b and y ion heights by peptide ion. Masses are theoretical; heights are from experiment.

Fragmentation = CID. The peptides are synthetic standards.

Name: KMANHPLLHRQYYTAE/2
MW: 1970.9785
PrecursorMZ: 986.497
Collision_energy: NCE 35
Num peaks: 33
445.223 30 b4
483.209 10 y4
521.784 30 b9²⁺
582.282 270 b5
590.791 10 y9²⁺
599.835 30 b10²⁺
646.272 20 y5
647.333 20 y10²⁺
663.864 50 b11²⁺
679.334 10 b6
695.859 40 y11²⁺
745.396 240 b12²⁺
764.389 50 y12²⁺
774.330 50 y6
792.419 90 b7
821.410 80 y13²⁺
826.928 490 b13²⁺
856.929 270 y14²⁺
877.451 290 b14²⁺
905.503 330 b8
912.970 739 b15²⁺
922.449 440 y15²⁺
930.432 270 y7
1042.562 200 b9
1067.490 360 y8
1180.575 180 y9
1198.663 70 b10
1293.659 70 y10
1326.721 40 b11
1390.711 999 y11
1527.770 120 y12
1641.813 20 y13
1712.850 20 y14

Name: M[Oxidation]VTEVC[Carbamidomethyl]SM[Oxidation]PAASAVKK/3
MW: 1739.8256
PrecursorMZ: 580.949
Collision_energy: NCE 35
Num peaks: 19
247.111 80 b2
348.159 30 b3
386.240 40 y8²⁺
445.313 20 y4
459.758 30 y9²⁺
477.201 50 b4
503.273 60 y10²⁺
532.345 30 y5
603.382 30 y6
632.823 140 y12²⁺
674.420 20 y7
697.344 200 y13²⁺
736.300 50 b6
747.868 999 y14²⁺
771.472 130 y8
797.867 60 b15²⁺
823.332 10 b7
918.508 10 y9
970.368 20 b8

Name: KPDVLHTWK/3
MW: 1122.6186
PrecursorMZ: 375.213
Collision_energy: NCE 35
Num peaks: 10
286.153 121 y4²⁺
345.700 91 b6²⁺
392.229 121 y6²⁺
434.240 151 y3
440.250 61 b4
449.743 30 y7²⁺
489.264 182 b8²⁺
498.269 999 y8²⁺
553.334 61 b5
571.299 61 y4

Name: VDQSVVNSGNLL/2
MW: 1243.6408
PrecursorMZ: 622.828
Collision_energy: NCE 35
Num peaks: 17
245.186 30 y2
343.161 40 b3
359.229 20 y3
416.250 40 y4
430.193 40 b4
503.282 150 y5
529.262 659 b5
628.330 50 b6
716.394 999 y7
742.373 150 b7
815.462 40 y8
829.405 70 b8
886.427 20 b9
902.494 50 y9
1000.469 90 b10
1030.553 10 y10
1113.553 70 b11

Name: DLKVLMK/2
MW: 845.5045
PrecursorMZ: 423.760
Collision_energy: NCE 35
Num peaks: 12
147.113 50 y1
229.118 50 b2
278.153 50 y2
309.704 50 y5²⁺
357.213 20 b3
366.246 999 y6²⁺
391.237 60 y3
456.282 30 b4
490.306 200 y4
569.366 60 b5
618.401 330 y5
700.406 110 b6

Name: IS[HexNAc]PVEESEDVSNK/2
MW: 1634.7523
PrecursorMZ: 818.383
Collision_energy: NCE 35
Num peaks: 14
348.188 90 y3
404.203 120 b2
447.256 20 y4
562.283 40 y5
616.786 999 y11²⁺
691.326 40 y6
761.841 40 y12²⁺
778.358 80 y7
907.400 40 y8
1036.443 70 y9
1135.511 30 y10
1189.511 10 b9
1232.564 519 y11
1288.579 20 b10

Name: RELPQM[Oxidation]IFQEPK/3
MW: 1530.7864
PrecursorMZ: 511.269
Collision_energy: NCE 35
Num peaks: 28
200.121 10 b3²⁺
244.166 60 y2
248.648 20 b4²⁺
251.137 30 y4²⁺
286.151 20 b2
312.677 150 b5²⁺
324.671 70 y5²⁺
373.208 120 y3
381.213 120 y6²⁺
386.195 999 b6²⁺
399.235 280 b3
442.737 380 b7²⁺
454.731 240 y7²⁺
496.288 80 b4
501.267 330 y4
516.271 40 b8²⁺
518.760 20 y8²⁺
567.287 190 y9²⁺
580.300 130 b9²⁺
623.829 20 y10²⁺
624.346 230 b5
644.821 200 b10²⁺
648.335 699 y5
693.348 30 b11²⁺
761.419 639 y6
771.382 320 b6
884.466 60 b7
908.455 180 y7

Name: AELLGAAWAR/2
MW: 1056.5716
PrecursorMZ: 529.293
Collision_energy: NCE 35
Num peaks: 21
175.119 60 y1
201.087 120 b2
246.156 90 y2
287.658 10 y5²⁺
314.171 330 b3
316.169 20 y6²⁺
372.711 30 y7²⁺
427.255 390 b4
429.253 260 y8²⁺
432.235 769 y3
484.277 270 b5
493.775 150 y9²⁺
503.272 280 y4
555.314 140 b6
574.310 150 y5
626.351 190 b7
631.331 999 y6
744.415 350 y7
812.430 90 b8
857.499 230 y8
883.467 60 b9